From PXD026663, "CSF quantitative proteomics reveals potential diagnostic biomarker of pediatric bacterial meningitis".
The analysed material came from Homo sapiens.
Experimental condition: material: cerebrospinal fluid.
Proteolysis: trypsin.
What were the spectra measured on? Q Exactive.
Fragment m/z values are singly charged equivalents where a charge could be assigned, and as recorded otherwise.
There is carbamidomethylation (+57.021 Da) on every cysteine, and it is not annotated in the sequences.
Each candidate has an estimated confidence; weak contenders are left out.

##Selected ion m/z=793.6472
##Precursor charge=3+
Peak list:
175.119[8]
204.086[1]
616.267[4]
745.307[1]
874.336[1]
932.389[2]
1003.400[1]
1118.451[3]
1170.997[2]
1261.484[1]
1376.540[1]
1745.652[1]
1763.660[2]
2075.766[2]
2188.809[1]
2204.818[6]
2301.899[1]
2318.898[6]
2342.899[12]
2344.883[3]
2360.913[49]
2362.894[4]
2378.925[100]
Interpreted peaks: 2378.925 is prec | 175.119 is y1 | 2204.818 is b18 | 616.267 is b5 | 1118.451 is y9 | 1763.660 is y14 | 2075.766 is b17 | 1745.652 is y14-H2O | 745.307 is b6 | 1376.540 is y11 | 1261.484 is b10 | 1003.400 is b8
Proposed sequence: SQREDEEEEEGENYQKGER with a calcium ion in place of two protons (+37.947 Da) (unlocalised)
Confidence: toss-up
Alternatives: none
Observed mass: 2377.920 Da